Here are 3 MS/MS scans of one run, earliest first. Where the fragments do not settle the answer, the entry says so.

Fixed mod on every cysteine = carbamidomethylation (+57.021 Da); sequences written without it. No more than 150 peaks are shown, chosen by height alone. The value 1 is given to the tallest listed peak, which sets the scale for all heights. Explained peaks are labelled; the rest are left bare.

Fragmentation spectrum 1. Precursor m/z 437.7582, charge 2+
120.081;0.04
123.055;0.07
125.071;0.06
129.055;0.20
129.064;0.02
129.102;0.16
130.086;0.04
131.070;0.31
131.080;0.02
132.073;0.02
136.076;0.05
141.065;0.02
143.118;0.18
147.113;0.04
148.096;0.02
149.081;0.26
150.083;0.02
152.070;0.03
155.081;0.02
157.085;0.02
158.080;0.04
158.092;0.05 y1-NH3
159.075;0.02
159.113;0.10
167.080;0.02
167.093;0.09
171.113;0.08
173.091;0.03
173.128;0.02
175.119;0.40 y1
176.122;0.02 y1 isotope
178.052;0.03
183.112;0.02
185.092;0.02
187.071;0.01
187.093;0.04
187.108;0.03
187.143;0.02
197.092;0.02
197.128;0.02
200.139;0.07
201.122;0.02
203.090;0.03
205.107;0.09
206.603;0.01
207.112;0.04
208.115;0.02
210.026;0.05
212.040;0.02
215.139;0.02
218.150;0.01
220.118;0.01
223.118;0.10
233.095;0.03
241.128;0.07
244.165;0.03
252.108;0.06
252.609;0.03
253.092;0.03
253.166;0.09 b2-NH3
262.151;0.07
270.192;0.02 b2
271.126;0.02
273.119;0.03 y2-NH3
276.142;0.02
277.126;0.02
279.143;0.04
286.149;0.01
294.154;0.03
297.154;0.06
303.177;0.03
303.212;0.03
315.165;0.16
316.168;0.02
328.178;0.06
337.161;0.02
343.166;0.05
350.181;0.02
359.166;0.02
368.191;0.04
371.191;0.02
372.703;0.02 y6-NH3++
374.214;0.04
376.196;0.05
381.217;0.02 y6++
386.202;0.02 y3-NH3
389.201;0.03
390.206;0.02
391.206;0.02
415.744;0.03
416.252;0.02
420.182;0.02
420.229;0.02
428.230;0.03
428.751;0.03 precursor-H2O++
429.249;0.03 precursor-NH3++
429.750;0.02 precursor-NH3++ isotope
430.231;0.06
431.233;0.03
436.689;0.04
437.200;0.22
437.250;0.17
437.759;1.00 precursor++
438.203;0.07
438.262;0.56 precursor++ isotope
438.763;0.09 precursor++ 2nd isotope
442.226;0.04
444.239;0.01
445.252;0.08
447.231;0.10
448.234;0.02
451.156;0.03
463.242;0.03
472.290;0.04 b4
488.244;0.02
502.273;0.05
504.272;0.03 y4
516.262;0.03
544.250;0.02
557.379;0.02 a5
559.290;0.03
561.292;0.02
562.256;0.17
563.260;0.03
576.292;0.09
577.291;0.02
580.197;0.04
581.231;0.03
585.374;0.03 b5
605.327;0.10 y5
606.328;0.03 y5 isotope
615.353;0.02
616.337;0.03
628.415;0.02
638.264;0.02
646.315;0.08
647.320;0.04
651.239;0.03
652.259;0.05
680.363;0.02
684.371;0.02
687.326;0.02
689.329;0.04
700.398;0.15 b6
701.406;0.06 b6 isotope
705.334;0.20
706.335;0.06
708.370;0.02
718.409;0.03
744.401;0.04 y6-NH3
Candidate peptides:
1. LRTTIDR, probability 70%

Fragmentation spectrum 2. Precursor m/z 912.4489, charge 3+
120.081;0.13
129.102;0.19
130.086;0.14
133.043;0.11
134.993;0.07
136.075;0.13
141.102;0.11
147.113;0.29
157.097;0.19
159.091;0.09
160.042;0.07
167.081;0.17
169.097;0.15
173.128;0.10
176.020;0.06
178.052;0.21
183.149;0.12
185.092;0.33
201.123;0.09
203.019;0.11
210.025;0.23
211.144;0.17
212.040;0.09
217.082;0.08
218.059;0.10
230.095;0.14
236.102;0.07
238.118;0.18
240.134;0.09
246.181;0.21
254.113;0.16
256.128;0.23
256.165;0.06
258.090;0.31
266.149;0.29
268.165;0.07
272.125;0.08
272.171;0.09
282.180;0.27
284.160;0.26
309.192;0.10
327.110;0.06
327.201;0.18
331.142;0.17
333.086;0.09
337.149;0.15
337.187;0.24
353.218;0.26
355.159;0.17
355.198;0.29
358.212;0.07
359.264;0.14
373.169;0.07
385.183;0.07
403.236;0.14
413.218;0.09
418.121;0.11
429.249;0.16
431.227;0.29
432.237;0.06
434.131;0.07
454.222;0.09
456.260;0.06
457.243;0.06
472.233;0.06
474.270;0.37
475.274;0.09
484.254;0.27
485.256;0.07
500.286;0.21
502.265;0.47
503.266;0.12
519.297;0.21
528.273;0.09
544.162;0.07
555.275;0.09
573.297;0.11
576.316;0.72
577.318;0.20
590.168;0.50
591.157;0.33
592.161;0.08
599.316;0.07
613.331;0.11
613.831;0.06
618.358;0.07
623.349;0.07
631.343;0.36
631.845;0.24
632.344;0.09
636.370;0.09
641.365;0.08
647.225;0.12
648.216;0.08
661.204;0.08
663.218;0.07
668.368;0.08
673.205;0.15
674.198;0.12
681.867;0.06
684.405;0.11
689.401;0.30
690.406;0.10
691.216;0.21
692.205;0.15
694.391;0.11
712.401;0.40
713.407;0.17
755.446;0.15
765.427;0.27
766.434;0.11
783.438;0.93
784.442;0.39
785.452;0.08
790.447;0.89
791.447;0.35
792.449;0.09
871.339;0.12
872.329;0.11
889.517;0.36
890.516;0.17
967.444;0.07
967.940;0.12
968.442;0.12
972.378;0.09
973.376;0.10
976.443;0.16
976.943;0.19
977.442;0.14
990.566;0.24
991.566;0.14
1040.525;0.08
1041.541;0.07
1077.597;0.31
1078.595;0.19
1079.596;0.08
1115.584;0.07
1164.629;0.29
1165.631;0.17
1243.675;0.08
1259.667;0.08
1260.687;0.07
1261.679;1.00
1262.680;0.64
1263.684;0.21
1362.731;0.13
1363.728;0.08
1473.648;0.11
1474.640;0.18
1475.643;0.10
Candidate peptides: not identified
Some peaks fit a peptide that may have been co-isolated: APSVFPLAPCCGDTPSSTVTLGCLVK (3+), giving y1 147.113, b2 169.097, y2 246.181, b3 256.128, b4 355.198, y3 359.264, b5 502.265, y4 519.297, y5 576.316, b6 599.316, y6 689.401, b7 712.401, b8 783.438, y7 790.447, y8 889.517, y9 990.566, b10 1040.525, y10 1077.597, y11 1164.629, y12 1261.679, y13 1362.731, b14 1473.648

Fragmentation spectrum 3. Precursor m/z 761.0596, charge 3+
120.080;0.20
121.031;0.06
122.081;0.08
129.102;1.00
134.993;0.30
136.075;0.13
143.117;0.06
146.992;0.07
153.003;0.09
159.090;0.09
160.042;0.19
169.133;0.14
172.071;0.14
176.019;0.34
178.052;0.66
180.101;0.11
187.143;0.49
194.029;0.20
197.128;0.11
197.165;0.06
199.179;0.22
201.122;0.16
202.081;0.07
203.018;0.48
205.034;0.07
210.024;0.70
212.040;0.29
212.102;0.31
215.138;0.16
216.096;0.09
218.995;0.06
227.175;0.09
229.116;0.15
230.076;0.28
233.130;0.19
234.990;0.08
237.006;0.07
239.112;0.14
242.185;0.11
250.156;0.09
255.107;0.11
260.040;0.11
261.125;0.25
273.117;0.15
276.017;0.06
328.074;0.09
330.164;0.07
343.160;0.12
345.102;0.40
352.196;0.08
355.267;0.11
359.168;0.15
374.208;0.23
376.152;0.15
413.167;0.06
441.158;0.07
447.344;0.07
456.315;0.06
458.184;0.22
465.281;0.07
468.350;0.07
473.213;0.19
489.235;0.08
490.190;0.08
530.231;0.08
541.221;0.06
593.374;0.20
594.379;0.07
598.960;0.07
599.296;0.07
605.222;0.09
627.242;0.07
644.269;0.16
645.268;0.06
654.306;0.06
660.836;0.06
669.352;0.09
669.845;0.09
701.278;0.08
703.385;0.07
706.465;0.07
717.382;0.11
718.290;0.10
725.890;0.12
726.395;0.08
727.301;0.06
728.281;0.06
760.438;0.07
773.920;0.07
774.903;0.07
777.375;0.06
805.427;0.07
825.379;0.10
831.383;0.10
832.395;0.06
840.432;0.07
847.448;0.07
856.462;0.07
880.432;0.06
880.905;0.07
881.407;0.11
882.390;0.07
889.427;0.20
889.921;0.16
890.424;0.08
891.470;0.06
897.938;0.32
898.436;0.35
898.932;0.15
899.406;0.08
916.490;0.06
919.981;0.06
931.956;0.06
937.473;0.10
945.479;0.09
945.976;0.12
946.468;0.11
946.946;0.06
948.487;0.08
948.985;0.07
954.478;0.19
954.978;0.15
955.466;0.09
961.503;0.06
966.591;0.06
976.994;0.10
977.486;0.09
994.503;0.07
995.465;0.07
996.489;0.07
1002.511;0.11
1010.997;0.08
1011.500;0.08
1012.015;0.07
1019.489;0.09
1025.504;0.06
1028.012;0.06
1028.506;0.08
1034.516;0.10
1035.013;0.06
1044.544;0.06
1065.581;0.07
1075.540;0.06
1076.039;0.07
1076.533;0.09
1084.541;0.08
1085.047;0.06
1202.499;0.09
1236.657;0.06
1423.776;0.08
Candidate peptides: no confident match

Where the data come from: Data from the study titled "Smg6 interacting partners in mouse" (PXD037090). Sample species: Mus musculus. Recorded for this sample: material: testis lysate; treatment: control immunoprecipitation with rabbit IgG. Cleavage enzyme: trypsin. Instrument: LTQ Orbitrap Elite, HCD.